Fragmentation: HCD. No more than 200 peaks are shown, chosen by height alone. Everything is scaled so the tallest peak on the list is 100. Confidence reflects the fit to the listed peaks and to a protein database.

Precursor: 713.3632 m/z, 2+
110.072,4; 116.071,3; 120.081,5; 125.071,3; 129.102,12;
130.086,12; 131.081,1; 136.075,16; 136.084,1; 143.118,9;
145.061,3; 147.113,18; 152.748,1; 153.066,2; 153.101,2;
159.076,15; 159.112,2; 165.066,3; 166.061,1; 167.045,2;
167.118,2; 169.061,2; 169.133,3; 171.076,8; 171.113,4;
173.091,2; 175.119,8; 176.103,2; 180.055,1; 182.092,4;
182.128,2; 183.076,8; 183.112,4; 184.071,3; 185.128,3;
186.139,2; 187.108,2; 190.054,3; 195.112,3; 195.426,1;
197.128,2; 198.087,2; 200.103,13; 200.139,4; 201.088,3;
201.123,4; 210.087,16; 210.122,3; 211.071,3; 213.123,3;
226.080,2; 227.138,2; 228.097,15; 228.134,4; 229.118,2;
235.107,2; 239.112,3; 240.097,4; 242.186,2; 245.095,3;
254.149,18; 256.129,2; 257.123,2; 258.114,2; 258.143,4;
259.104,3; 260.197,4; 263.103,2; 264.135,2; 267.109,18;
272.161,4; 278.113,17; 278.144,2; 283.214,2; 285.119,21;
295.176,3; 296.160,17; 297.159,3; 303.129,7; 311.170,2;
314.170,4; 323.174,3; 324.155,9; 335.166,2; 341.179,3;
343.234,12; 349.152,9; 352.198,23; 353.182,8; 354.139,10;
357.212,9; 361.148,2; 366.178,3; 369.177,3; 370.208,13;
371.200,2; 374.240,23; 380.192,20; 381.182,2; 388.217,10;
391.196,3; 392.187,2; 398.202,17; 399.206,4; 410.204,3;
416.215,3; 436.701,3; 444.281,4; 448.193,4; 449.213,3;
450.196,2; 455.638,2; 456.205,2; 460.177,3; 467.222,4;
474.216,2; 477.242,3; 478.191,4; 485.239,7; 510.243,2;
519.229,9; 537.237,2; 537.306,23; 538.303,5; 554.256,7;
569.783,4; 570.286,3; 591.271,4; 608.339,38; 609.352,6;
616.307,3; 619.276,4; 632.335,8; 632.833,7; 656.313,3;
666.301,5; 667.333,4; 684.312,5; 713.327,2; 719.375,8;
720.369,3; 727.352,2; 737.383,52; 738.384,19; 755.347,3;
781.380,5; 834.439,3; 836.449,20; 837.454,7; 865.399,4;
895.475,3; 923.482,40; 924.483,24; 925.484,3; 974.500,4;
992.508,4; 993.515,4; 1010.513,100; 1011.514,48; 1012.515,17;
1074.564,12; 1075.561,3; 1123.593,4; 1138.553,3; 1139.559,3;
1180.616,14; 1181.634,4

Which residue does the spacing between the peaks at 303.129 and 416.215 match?
gap=113.086; residue=leucine or isoleucine (L/I); residue mass=113.084

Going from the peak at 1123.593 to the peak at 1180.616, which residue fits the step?
The interval measures 57.023 and matches glycine (G), residue mass 57.021.

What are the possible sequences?
1. GSTGLSSVEAYNIK: firm, 99%

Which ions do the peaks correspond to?
147.113 (y1+) | 260.197 (y2+) | 374.240 (y3+) | 537.306 (y4+) | 608.339 (y5+) | 737.383 (y6+) | 836.449 (y7+) | 923.482 (y8+) | 1010.513 (y9+) | 1123.593 (y10+) | 1180.616 (y11+) | 145.061 (b2+) | 303.129 (b4+) | 416.215 (b5+) | 129.102 (y1-H2O+) | 130.086 (y1-NH3+) | 242.186 (y2-H2O+) | 357.212 (y3-NH3+) | 719.375 (y6-H2O+) | 992.508 (y9-H2O+) | 632.335 (y12-H2O++) | 228.097 (b3-H2O+) | 285.119 (b4-H2O+) | 398.202 (b5-H2O+) | 485.239 (b6-H2O+) | 388.217 (a5+) | 131.081 (internal-TG-CO) | 143.118 (internal-GL-CO) | 159.076 (internal-TG) | 159.112 (internal-SV-CO) | 171.113 (internal-GL) | 173.091 (internal-EA-CO) | 183.076 (internal-EA-H2O) | 183.112 (internal-LS-H2O) | 187.108 (internal-SV) | 200.139 (internal-NI-CO) | 201.088 (internal-EA) | 201.123 (internal-LS) | 228.134 (internal-NI) | 229.118 (internal-VE) | 235.107 (internal-AY) | 254.149 (internal-TGL-H2O) | 258.143 (internal-GLS) | 272.161 (internal-TGL) | 278.113 (internal-YN) | 349.152 (internal-AYN) | 391.196 (internal-YNI) | 478.191 (internal-EAYN) | 136.075 (Y immonium) | 399.206 (b5-H2O+ isotope) | 632.833 (y12-H2O++ isotope) | 738.384 (y6+ isotope) | 837.454 (y7+ isotope) | 924.483 (y8+ isotope) | 925.484 (y8+ 2nd isotope) | 993.515 (y9-H2O+ isotope) | 1011.514 (y9+ isotope) | 1012.515 (y9+ 2nd isotope)

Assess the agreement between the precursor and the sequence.
We calculate m/z 713.3646, so the error is -2.0 ppm.

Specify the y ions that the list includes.
y1, y2, y3, y4, y5, y6, y7, y8, y9, y10 and y11.

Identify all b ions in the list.
b2, b4 and b5.